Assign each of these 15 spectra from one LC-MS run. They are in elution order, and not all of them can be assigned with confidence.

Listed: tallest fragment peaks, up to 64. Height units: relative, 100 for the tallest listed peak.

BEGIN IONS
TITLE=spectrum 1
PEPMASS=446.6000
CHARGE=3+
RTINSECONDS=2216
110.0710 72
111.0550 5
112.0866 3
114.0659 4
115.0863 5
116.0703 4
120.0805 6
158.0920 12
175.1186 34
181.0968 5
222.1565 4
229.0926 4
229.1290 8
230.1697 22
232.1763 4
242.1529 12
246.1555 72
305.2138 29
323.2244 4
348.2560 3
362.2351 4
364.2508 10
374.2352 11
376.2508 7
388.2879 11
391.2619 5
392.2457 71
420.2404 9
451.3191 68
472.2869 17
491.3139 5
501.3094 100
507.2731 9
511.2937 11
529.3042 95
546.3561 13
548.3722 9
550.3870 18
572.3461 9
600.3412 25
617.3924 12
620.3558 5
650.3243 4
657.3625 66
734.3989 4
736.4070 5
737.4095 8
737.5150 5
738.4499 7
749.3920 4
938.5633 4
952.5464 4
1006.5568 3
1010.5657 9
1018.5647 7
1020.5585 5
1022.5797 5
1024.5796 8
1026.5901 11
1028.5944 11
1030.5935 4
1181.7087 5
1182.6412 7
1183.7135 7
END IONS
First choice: [TMTpro]-SHAGMVK[TMTpro]
Confidence in the match: 99%
Other contenders: none
Annotated peaks:
a2 501.3094
b2 529.3042
imm(H) 110.0710
b1 392.2457
y1 451.3191
b4 657.3625
cleaved tag 305.2138
b3 600.3412
y2 550.3870
b2-H2O 511.2937
a1 364.2508
a3 572.3461
y4 738.4499

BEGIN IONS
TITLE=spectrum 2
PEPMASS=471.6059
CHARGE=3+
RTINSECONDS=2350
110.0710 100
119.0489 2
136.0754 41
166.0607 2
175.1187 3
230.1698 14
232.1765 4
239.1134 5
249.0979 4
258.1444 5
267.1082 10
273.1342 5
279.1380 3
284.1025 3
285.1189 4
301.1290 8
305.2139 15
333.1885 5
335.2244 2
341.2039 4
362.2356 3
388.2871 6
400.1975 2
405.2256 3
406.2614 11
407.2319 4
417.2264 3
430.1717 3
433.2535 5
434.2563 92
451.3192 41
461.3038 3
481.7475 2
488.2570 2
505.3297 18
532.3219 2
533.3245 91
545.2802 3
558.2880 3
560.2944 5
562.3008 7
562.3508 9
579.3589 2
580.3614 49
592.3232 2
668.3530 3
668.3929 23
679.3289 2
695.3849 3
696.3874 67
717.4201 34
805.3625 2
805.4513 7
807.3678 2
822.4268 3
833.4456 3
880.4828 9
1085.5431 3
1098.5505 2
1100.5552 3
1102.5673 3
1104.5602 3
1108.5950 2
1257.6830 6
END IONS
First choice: [TMTpro]-GLDGWEK[TMTpro]
Confidence in the match: 85%
Other contenders: none
Annotated peaks:
y2 580.3614
y1 451.3192
cleaved tag 305.2139
a3 562.3508
y4-H2O 805.4513
b1 362.2356
b5 833.4456

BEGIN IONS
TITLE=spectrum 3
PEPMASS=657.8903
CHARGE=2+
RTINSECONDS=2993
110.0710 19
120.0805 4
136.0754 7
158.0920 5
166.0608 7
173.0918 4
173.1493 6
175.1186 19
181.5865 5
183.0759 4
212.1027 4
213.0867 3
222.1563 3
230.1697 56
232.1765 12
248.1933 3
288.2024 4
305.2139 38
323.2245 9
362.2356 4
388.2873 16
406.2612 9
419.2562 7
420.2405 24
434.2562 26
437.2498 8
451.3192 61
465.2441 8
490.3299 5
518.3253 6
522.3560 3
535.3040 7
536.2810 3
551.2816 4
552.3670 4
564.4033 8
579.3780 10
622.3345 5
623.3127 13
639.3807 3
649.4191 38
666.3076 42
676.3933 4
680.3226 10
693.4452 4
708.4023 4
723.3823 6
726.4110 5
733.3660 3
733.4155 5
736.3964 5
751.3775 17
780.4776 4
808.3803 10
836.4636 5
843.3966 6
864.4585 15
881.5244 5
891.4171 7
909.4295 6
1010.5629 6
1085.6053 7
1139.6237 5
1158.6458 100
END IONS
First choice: [TMTpro]-GGVASGMK[TMTpro]
Confidence in the match: 99%
Other contenders: none
Annotated peaks:
y1 451.3192
cleaved tag 305.2139
b7 864.4585
b2 419.2562
b3 518.3253
y4 726.4110
a7 836.4636
a3 490.3299
b6 733.4155
b1 362.2356
y4-H2O 708.4023
b5 676.3933
y3 639.3807

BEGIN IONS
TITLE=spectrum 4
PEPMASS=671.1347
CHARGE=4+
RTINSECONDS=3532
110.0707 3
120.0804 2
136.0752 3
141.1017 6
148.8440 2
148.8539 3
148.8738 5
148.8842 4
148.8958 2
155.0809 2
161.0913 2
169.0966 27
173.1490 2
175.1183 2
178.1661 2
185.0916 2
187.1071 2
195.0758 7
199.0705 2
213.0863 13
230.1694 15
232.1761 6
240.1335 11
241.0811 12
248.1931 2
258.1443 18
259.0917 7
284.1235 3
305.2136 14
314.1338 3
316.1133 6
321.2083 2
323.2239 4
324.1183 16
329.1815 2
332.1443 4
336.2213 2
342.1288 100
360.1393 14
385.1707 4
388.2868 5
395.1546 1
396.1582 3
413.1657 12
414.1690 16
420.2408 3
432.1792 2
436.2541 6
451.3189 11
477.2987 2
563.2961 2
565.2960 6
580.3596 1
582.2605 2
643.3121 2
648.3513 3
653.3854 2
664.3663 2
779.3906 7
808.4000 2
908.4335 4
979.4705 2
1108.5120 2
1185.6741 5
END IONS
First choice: [TMTpro]-MEVDEAEK[TMTpro]K[TMTpro]EEK[TMTpro]
Confidence in the match: 90%
Other contenders: none
Annotated peaks:
cleaved tag 305.2136
y1 451.3189
b4 779.3906
b2 565.2960
b1 436.2541
b5 908.4335
b6 979.4705
b3 664.3663
b7 1108.5120
y2 580.3596

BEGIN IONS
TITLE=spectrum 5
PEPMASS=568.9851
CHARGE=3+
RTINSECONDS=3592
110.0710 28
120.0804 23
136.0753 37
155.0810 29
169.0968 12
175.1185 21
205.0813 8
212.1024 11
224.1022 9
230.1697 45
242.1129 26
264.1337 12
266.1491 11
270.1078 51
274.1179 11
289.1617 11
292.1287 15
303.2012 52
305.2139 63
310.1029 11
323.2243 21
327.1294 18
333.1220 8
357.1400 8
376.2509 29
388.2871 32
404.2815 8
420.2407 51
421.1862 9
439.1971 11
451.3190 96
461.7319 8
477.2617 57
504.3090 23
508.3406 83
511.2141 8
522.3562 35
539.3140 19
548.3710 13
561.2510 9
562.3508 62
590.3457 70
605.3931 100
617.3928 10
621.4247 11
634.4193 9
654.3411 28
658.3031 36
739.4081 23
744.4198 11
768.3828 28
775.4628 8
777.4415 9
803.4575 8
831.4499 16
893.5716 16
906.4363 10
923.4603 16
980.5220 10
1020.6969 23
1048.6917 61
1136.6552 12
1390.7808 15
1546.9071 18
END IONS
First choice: [TMTpro]-DGIPGSPGDPGK[TMTpro]
Confidence in the match: 99%
Other contenders: none
Annotated peaks:
y3 605.3931
y1 451.3190
y2 508.3406
b3 590.3457
cleaved tag 305.2139
a3 562.3508
b2 477.2617
y3++ 303.2012
b1 420.2407
int(PGD) 270.1078
int(PGS) 242.1129
int(GDPG) 327.1294
b6 831.4499
b5 744.4198
int(PGS-H2O) 224.1022
y5 777.4415
int(PGSPGD) 511.2141
a6 803.4575
int(SPGD) 357.1400

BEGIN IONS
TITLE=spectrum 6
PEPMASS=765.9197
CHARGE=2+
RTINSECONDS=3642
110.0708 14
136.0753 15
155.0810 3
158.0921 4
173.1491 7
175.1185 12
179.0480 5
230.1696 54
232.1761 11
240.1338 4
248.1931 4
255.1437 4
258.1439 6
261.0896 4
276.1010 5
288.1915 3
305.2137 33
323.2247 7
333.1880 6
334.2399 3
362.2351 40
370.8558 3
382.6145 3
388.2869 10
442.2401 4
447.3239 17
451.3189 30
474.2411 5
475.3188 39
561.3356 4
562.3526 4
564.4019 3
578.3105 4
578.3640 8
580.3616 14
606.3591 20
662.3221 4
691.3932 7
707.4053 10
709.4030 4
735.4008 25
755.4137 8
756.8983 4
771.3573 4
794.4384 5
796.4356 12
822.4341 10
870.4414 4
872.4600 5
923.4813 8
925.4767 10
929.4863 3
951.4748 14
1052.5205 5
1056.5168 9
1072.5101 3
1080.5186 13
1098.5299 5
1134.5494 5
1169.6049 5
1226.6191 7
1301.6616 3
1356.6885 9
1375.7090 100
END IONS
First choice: [TMTpro]-GLMESEEK[TMTpro]
Confidence in the match: 99%
Other contenders: none
Annotated peaks:
b1 362.2351
b2 475.3188
cleaved tag 305.2137
y1 451.3189
b4 735.4008
b3 606.3591
a2 447.3239
b6 951.4748
y2 580.3616
b7 1080.5186
y4 796.4356
a4 707.4053
y5 925.4767
b5 822.4341
y6 1056.5168
a6 923.4813
a3 578.3640
y3-H2O 691.3932
y7 1169.6049
a5 794.4384
a7 1052.5205
y3 709.4030
y2-H2O 562.3526
a1 334.2399

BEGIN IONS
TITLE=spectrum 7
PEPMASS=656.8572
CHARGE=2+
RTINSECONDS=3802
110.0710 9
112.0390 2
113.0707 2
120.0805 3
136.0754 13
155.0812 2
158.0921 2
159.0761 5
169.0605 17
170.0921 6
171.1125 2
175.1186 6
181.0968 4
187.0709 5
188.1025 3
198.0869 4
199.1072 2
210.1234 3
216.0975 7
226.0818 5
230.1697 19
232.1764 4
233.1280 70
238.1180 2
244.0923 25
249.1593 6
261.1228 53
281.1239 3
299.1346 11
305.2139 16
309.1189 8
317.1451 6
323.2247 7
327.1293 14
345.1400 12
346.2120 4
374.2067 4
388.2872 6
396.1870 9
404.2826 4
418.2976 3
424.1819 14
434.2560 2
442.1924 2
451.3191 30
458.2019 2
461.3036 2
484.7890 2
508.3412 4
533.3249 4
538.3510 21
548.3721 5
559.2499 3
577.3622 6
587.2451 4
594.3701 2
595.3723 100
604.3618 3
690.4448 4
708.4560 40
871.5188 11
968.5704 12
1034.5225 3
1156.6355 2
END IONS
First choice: [Acetyl]-SGGTPYIGSK[TMTpro]
Confidence in the match: 99%
Other contenders: none
Annotated peaks:
y3 595.3723
int(PY-CO) 233.1280
int(PY) 261.1228
y4 708.4560
y1 451.3191
b3 244.0923
y2 538.3510
b2-H2O 169.0605
cleaved tag 305.2139
b5-H2O 424.1819
b4-H2O 327.1293
imm(Y) 136.0754
b4 345.1400
y6 968.5704
y5 871.5188
a3 216.0975
a4 317.1451
y3-H2O 577.3622
a2 159.0761
b3-H2O 226.0818
b2 187.0709
int(PYI) 374.2067
int(TP-H2O) 181.0968
b6-H2O 587.2451
y4-H2O 690.4448
b5 442.1924
y6++ 484.7890
int(IG) 171.1125
int(TP) 199.1072

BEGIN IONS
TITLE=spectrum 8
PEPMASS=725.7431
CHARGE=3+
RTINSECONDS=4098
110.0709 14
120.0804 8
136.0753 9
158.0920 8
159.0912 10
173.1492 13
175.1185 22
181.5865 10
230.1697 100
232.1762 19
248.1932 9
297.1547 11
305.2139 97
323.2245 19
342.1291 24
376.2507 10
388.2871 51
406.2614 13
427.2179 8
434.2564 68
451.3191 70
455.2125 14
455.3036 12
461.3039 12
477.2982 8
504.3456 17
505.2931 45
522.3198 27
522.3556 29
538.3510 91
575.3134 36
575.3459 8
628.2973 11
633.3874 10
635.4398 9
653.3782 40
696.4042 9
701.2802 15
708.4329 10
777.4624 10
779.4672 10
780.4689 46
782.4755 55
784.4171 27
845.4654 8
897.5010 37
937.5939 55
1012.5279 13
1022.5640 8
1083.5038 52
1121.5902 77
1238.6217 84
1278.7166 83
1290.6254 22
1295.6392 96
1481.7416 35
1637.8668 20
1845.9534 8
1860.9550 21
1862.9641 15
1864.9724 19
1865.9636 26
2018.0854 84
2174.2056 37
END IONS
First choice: [TMTpro]-EAK[TMTpro]PEDLMDSK[TMTpro]
Confidence in the match: 80%
Other contenders: [TMTpro]-EAK[TMTpro]PDELMDSK[TMTpro] (20%)
The evidence is split between these peptides.
Annotated peaks, assuming the first:
cleaved tag 305.2139
y2 538.3510
y8 1238.6217
b6 1278.7166
y1 451.3191
b1 434.2564
b3 937.5939
b2 505.2931
y3 653.3782
y5 897.5010
y4 784.4171
int(PED) 342.1291
b9 1637.8668
int(PEDLMD) 701.2802
int(PEDL) 455.2125
a1 406.2614
y6 1012.5279
b7++ 696.4042
a2 477.2982

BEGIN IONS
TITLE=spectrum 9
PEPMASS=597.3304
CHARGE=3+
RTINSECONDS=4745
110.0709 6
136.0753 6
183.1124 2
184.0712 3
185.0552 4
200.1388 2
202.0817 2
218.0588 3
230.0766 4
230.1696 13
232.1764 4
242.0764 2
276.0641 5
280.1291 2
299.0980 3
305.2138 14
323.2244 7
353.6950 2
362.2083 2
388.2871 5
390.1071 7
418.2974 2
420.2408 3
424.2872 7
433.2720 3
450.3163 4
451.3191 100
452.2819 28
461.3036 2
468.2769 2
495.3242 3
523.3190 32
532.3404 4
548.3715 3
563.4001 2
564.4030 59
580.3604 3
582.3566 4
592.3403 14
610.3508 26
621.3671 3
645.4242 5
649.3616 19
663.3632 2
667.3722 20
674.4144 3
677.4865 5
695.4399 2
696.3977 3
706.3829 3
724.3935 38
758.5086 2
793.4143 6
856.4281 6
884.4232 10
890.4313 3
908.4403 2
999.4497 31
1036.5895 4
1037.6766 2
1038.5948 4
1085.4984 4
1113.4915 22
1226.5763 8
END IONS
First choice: [TMTpro]-FASGGC[Carbamidomethyl]DNLIK[TMTpro]
Confidence in the match: 99%
Other contenders: none
Annotated peaks:
y1 451.3191
y2 564.4030
b5 724.3935
b2 523.3190
b7 999.4497
b1 452.2819
b3 610.3508
b8 1113.4915
b4 667.3722
b4-H2O 649.3616
b3-H2O 592.3403
cleaved tag 305.2138
b6 884.4232
b9 1226.5763
int(C[Carbamidomethyl]DN) 390.1071
a1 424.2872
a6 856.4281
int(C[Carbamidomethyl]D) 276.0641
y3 677.4865
int(DN) 230.0766
a8 1085.4984
a3 582.3566
a5 696.3977
int(SGG-H2O) 184.0712
b5-H2O 706.3829
int(GC[Carbamidomethyl]) 218.0588
a2 495.3242
int(SGG) 202.0817

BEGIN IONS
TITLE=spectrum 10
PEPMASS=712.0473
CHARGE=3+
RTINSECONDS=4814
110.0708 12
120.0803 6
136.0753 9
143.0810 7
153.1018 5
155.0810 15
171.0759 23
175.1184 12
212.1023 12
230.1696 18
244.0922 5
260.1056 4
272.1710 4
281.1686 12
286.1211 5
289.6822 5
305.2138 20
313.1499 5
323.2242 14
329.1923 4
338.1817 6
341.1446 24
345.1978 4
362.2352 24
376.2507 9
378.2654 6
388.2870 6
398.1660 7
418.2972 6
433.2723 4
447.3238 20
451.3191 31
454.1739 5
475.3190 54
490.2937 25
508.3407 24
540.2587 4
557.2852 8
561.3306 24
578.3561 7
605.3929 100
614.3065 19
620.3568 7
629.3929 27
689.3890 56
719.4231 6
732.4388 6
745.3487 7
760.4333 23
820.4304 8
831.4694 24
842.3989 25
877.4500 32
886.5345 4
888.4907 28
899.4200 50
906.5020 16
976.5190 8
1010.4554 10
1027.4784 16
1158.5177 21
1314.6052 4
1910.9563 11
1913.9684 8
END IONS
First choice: [TMTpro]-GIPGMAGPGGEPGM[Oxidation]PGK[TMTpro]
Confidence in the match: 98%
Other contenders: none
Annotated peaks:
y3 605.3929
b2 475.3190
y1 451.3191
b7 888.4907
b4 629.3929
b1 362.2352
y2 508.3407
int(PGGE) 341.1446
b6 831.4694
b5 760.4333
cleaved tag 305.2138
a2 447.3238
y6 906.5020
int(GPG) 212.1023
a5 732.4388
int(GGE) 244.0922
int(PGM) 286.1211
int(GMA) 260.1056

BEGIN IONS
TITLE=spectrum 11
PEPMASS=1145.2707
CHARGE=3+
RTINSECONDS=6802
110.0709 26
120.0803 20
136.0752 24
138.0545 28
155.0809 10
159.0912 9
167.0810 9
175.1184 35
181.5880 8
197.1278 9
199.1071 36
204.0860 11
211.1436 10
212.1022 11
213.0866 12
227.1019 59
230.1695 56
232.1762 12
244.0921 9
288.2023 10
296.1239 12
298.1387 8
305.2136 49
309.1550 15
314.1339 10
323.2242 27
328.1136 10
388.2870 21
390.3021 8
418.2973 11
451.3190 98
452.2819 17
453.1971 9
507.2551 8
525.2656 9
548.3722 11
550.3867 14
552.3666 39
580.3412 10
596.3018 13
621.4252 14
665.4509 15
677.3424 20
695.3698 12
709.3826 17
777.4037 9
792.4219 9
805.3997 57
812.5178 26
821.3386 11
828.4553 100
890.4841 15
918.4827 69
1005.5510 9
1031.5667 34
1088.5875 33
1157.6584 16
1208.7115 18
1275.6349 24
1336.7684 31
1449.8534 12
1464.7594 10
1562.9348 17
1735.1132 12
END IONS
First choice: [TMTpro]-GEGEQLLGPPNPEGDNPESITSVFITK[TMTpro]
Confidence in the match: 90%
Other contenders: none
Annotated peaks:
y1 451.3190
b6 918.4827
b5 805.3997
cleaved tag 305.2136
y2 552.3666
b7 1031.5667
b8 1088.5875
y4 812.5178
imm(F) 120.0803
b4 677.3424
y3 665.4509
int(PPN) 309.1550
a6 890.4841
int(PES-H2O) 296.1239
int(PES) 314.1339
a5 777.4037

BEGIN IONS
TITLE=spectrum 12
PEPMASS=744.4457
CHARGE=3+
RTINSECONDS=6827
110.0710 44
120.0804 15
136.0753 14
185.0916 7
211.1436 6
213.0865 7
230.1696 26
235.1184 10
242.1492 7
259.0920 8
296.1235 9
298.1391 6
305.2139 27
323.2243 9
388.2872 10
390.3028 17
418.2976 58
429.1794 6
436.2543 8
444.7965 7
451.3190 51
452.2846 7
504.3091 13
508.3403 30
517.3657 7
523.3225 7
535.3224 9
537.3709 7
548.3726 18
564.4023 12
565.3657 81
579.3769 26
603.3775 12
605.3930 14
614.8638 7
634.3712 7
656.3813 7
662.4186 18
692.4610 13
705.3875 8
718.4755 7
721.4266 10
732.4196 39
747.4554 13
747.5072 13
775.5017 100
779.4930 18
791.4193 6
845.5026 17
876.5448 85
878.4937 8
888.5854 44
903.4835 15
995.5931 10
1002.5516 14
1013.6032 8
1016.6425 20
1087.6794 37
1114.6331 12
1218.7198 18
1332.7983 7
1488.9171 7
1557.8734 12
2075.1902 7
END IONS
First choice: [TMTpro]-LFPLIQAMHPSLAGK[TMTpro]
Confidence in the match: 99%
Other contenders: none
Annotated peaks:
b4 775.5017
y6 876.5448
b2 565.3657
b1 418.2976
y1 451.3190
b5 888.5854
imm(H) 110.0710
b7 1087.6794
y2 508.3403
cleaved tag 305.2139
y3 579.3769
b6 1016.6425
b3 662.4186
b8 1218.7198
y5 779.4930
a1 390.3028
imm(F) 120.0804
y4 692.4610
a4 747.5072
int(HP) 235.1184
y7-H2O 995.5931
y7 1013.6032
int(PLIQA) 523.3225
a2 537.3709
int(IQ) 242.1492
int(PLIQ) 452.2846
int(PS) 185.0916
int(PL) 211.1436

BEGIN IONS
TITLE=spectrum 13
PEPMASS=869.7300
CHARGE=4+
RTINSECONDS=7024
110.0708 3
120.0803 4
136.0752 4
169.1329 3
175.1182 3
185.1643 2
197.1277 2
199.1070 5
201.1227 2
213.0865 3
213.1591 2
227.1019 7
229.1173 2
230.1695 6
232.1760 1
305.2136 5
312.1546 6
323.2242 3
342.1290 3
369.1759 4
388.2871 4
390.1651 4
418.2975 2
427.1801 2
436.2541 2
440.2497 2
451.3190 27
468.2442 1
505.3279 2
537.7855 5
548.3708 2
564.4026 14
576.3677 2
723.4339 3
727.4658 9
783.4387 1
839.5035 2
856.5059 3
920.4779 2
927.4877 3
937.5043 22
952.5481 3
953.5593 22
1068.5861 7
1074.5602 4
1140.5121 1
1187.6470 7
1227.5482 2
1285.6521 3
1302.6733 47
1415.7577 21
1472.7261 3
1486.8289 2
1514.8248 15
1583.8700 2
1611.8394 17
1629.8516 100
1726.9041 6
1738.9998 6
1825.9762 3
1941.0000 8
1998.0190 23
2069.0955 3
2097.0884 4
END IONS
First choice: [TMTpro]-RDFVDHIDLVDPVDGVVLVDPEYLK[TMTpro]
Confidence in the match: 99%
Other contenders: none
Annotated peaks:
b11 1629.8516
b8 1302.6733
y1 451.3190
b15 1998.0190
y5 953.5593
b5 937.5043
b9 1415.7577
b11-H2O 1611.8394
b10 1514.8248
y2 564.4026
y3 727.4658
b14 1941.0000
int(PE) 227.1019
y6 1068.5861
b7 1187.6470
b12 1726.9041
int(VDP) 312.1546
cleaved tag 305.2136
b6++ 537.7855
int(PE-CO) 199.1070
int(PVDG) 369.1759
b16 2097.0884
imm(F) 120.0803
imm(Y) 136.0752
int(PEY) 390.1651
b6 1074.5602
b8-NH3 1285.6521
imm(H) 110.0708
int(DPE) 342.1290
y4 856.5059
b13 1825.9762
int(PV-CO) 169.1329
int(DP) 213.0865
a16 2069.0955
int(PV) 197.1277
int(DPVD) 427.1801
int(LV-CO) 185.1643
int(LV) 213.1591
a10 1486.8289
b5-NH3 920.4779
int(ID) 229.1173
int(ID-CO) 201.1227
int(PVDGV) 468.2442

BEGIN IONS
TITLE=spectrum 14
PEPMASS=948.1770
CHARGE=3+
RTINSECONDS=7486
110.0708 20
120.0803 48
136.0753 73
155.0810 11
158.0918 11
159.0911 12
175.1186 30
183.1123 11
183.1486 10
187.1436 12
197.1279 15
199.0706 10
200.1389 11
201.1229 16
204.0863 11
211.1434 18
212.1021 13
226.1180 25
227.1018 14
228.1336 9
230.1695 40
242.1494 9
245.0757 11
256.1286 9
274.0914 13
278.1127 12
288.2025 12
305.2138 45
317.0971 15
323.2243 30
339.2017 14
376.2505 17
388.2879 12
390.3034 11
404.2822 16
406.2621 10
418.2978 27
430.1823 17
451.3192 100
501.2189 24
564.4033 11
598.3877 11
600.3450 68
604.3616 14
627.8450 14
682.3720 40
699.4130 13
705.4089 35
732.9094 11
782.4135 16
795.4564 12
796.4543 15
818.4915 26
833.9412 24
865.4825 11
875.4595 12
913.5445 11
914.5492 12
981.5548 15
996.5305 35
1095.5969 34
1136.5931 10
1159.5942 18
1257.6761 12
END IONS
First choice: [TMTpro]-TEFLSNYLTNVDDITLVPGTLGR
Confidence in the match: 90%
Other contenders: none
Annotated peaks:
imm(Y) 136.0753
y6 600.3450
imm(F) 120.0803
cleaved tag 305.2138
b3 682.3720
b6 996.5305
y1 175.1186
b7 1159.5942
y7 699.4130
b4 795.4564
y9 13C 914.5492
y1-NH3 158.0918
y9 913.5445
b1 406.2621
int(PGT) 256.1286

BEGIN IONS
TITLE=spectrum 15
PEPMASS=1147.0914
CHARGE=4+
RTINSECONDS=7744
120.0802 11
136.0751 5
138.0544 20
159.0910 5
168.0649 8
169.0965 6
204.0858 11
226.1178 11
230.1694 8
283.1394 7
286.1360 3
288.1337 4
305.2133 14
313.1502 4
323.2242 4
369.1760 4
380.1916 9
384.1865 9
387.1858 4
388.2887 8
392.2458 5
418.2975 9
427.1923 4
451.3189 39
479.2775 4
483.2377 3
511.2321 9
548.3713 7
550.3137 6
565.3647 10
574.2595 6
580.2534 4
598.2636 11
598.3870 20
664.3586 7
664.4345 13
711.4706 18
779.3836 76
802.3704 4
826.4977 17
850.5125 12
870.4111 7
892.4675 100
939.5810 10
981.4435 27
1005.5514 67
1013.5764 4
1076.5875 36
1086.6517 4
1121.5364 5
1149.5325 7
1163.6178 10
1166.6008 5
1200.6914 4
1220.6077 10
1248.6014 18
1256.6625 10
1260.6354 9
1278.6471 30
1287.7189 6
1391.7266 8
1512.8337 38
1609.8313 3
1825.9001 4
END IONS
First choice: [TMTpro]-SSANDLLASDIFASEPPGQMSPTGQPAVPQSNFLDLFK[TMTpro]
Confidence in the match: 99%
Other contenders: none
Annotated peaks:
b6 892.4675
b5 779.3836
b7 1005.5514
y1 451.3189
y10 1512.8337
b8 1076.5875
b10 1278.6471
y2 598.3870
y3 711.4706
y4 826.4977
cleaved tag 305.2133
int(PPGQMS) 598.2636
imm(F) 120.0802
int(QP) 226.1178
b9 1163.6178
y5 939.5810
int(PPGQ) 380.1916
b10-H2O 1260.6354
int(PTGQ) 384.1865
int(PPGQM) 511.2321
b11 1391.7266
b4 664.3586
int(PGQ) 283.1394
int(PA) 169.0965
y8 1287.7189
b3 550.3137
int(PQSNF) 574.2595
b1 392.2458
int(PQS) 313.1502
b2 479.2775
int(PQSN) 427.1923
y7 1200.6914
int(LASD) 387.1858
b15 1825.9001
y6 1086.6517
b13 1609.8313

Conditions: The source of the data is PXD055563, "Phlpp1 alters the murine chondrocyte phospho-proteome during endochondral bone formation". Source species: Mus musculus. The sample: material: chondrocytes; extract: total protein (unenriched); fraction: 10. Enzyme: trypsin. Note that the instrument was Orbitrap Fusion Lumos.